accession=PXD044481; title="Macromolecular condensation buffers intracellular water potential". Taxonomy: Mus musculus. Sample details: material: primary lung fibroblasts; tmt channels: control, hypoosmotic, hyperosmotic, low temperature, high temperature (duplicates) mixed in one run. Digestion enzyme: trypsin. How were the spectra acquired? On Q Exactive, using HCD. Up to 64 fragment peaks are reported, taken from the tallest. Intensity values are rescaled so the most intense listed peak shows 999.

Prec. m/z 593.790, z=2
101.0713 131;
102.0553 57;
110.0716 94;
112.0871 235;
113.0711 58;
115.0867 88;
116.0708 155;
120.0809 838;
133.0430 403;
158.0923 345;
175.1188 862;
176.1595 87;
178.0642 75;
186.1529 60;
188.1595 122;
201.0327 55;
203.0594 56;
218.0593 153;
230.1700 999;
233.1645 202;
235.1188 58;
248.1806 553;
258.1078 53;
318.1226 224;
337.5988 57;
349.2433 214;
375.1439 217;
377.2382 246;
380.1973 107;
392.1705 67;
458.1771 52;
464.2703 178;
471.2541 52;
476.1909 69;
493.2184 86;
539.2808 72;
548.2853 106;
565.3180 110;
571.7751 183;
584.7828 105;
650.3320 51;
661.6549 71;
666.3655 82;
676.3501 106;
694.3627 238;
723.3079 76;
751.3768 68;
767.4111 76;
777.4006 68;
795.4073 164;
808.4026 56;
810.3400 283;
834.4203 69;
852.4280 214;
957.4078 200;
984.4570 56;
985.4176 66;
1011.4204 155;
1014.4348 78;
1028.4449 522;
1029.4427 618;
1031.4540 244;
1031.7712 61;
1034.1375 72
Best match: [TMT6plex]-FSETTGC[Carbamidomethyl]R
Est. probability: 0.98
Mods: a TMT 6/10/11-plex tag on the N-terminus and carbamidomethylation on C7 | Chemical formula: C46[13C]4H80N13[15N]O17S | Calculated mass: 1185.5651 Da | Intensity explained: 59% | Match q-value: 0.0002 | Protein: Aspartyl/asparaginyl beta-hydroxylase (Asph, Q8BSY0) | Residues: 637-644 | Order not shown by the fragments: E3-T4
Peak identities: 230.1700 = cleaved tag, 175.1188 = y1, 120.0809 = F immonium, 133.0430 = C(cam) immonium, 158.0923 = y1-NH3, 810.3400 = y7, 377.2382 = b1, 694.3627 = b4, 112.0871 = R-NH3 immonium, 318.1226 = y2-NH3, 375.1439 = y3-NH3, 349.2433 = a1, 852.4280 = b6, 464.2703 = b2, 795.4073 = b5, 218.0593 = internal-GC[Carbamidomethyl], 565.3180 = a3, 676.3501 = b4-H2O, 584.7828 = p-H2O^2+, 493.2184 = y4, 666.3655 = a4, 767.4111 = a5, 723.3079 = y6, 476.1909 = y4-NH3, 834.4203 = b6-H2O, 777.4006 = b5-H2O, 392.1705 = y3, 102.0553 = E immonium